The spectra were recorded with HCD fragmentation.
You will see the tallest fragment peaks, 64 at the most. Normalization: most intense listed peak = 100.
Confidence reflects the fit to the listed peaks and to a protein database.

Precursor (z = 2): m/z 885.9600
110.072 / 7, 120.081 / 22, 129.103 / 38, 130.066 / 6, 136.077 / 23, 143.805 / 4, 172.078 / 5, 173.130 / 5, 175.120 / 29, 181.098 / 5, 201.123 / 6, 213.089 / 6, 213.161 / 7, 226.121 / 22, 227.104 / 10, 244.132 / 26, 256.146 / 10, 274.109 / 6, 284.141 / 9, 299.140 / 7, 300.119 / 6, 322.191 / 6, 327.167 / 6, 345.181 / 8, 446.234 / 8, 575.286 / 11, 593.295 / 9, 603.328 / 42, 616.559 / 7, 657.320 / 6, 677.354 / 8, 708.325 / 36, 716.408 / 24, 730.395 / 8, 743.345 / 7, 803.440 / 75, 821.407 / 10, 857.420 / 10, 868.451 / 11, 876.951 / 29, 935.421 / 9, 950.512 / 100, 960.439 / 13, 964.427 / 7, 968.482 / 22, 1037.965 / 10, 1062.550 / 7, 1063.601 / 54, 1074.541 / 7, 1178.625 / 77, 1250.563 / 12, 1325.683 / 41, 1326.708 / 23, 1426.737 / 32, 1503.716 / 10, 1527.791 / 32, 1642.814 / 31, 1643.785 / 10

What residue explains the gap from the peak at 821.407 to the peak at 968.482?
For a gap of 147.075, the match is phenylalanine (F), with residue mass 147.068.

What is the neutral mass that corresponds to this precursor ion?
From (m/z − 1.00728) × 2 we get 1769.905 Da.

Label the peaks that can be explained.
120.081 [imm. F], 173.130 [internal SI-CO], 175.120 [y1], 201.123 [internal SI], 226.121 [b2-H2O], 227.104 [b2-NH3], 244.132 [b2], 327.167 [b3-H2O], 345.181 [b3], 446.234 [b4], 575.286 [b5-H2O], 593.295 [b5], 603.328 [y5], 708.325 [b6], 716.408 [y6], 803.440 [y7], 821.407 [b7], 876.951 [p-H2O^2+], 950.512 [y8], 968.482 [b8], 1063.601 [y9], 1178.625 [y10], 1325.683 [y11], 1426.737 [y12], 1527.791 [y13], 1642.814 [y14]

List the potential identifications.
KDTTFDLFSISNINR (near certain, 99%)